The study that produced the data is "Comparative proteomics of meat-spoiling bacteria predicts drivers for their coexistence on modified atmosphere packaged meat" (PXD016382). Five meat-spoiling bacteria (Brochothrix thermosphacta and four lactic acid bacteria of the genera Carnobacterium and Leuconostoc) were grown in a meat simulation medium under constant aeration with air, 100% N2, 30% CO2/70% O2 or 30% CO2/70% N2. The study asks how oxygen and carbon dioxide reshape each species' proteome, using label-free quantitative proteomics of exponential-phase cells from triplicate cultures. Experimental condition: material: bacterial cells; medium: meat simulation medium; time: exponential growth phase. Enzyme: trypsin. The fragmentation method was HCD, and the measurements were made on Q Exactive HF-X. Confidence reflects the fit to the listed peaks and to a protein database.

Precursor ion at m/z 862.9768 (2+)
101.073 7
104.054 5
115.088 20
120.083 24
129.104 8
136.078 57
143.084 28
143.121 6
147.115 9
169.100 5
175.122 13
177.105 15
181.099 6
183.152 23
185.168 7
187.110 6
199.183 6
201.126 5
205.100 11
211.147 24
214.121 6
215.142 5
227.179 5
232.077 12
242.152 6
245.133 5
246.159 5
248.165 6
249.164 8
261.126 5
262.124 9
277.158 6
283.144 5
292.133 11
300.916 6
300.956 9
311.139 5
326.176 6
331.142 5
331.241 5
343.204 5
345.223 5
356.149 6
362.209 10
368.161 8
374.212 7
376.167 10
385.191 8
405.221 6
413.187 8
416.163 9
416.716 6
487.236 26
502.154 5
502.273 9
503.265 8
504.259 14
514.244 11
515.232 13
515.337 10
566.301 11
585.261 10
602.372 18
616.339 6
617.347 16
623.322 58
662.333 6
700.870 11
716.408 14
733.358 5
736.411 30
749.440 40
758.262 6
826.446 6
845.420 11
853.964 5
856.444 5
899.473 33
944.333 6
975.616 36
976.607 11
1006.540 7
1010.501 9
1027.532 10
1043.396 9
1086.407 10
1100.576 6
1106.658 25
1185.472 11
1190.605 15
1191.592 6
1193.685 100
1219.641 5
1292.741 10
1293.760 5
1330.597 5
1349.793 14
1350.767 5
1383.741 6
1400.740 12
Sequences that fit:
1. GFGNGVSMIIFSGIVAR, probability 0.99
Modified residues: none
Elemental formula: C78H125N21O21S
Bond coverage: 12 of 16
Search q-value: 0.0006
Stretches of unproven order: G1-F2, G13-V15
Peak annotations: immonium M 104.054, immonium F 120.083, y1 175.122, a2 177.105, b2 205.100, y2 246.159, b3 262.124, int. FSG 292.133, b4 376.167, int. IFSG 405.221, b5-NH3 416.163, b6-H2O 514.244, b6-NH3 515.232, y5 515.337, y6 602.372, y7 749.440, b9-H2O 845.420, parent-H2O++ 853.964, y9 975.616, y10 1106.658, y11 1193.685, y12 1292.741, y13 1349.793